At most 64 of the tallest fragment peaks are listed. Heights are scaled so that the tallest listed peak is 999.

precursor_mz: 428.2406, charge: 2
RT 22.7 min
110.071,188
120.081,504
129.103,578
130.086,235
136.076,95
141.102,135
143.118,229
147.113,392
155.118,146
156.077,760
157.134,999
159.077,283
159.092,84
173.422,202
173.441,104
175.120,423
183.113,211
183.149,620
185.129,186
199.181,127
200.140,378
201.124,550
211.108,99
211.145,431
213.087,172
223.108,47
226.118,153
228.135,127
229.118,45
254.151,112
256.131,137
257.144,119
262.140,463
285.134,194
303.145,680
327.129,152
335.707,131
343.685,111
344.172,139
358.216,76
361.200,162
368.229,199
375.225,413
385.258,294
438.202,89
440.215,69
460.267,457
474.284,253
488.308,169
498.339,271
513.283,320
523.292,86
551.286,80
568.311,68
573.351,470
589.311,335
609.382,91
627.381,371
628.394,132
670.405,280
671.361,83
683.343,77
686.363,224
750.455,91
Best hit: ALSAPIFH [95%]
PTMs: none | Molecular formula: C41H62N10O10 | Calculated mass: 854.4650 Da | Share of listed intensity explained: 27% | Cleavages seen: 4 of 7 | Precursor neutral mass: 854.467 Da | Specificity: one end was not made by the enzyme | Order taken from the database: A1-L2, S3-A4, P5-I6
Interpreted peaks: 157.134 (a2), 156.077 (y1), 303.145 (y2), 120.081 (imm F), 513.283 (y4), 285.134 (y2-H2O), 110.071 (imm H), 185.129 (b2), 256.131 (int SAP), 257.144 (y4²⁺), 254.151 (b3-H2O), 358.216 (int PIF)

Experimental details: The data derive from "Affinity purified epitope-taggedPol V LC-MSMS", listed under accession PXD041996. Species sampled: Arabidopsis thaliana. Conditions of this sample: strain: T87 cell line; material: cultured cells; genotype: stably expressing 3xFLAG-10xHis-NRPE1 and GFP; extract: anti-FLAG affinity purified Pol V complex; medium: JPL3 medium. The sample was digested using trypsin. Fragmentation by HCD; spectra measured on Q Exactive.